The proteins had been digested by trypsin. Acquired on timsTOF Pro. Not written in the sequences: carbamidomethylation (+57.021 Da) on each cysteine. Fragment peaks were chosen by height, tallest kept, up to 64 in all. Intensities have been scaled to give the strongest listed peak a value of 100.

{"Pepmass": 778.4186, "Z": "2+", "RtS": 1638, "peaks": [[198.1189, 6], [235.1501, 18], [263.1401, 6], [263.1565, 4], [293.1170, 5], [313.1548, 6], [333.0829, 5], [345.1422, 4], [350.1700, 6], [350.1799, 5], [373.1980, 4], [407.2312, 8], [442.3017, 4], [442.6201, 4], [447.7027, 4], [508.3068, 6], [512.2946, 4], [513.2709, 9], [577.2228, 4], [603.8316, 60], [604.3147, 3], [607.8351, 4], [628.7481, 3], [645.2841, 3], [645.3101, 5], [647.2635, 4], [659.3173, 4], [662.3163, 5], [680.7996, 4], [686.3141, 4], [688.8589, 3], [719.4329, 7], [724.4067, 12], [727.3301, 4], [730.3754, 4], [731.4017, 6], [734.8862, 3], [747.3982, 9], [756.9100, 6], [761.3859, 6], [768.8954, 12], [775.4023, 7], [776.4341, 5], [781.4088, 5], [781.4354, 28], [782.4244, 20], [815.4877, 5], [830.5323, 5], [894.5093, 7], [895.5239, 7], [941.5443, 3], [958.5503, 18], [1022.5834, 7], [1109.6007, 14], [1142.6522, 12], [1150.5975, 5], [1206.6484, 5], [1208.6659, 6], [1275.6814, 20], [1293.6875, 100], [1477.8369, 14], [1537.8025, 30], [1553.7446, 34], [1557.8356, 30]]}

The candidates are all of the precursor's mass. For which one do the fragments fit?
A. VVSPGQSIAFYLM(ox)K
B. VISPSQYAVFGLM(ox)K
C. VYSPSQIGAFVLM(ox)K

VYSPSQIGAFVLM(ox)K (C). Matches among the b and y ions: 1 for A, 3 for B and 13 for C.

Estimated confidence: 0.99
Annotated peaks: 1293.6875 is y12, 603.8316 is y11^2+, 781.4354 is y7, 1275.6814 is y12-H2O, 1109.6007 is y10, 1142.6522 is y11-CH4SO, 724.4067 is y6, 407.2312 is y3, 894.5093 is y8, 1022.5834 is y9, 775.4023 is b7, 350.1700 is b3, 263.1401 is b2, 1206.6484 is y11, 662.3163 is b6, 442.3017 is y4-CH4SO, 645.2841 is b6-NH3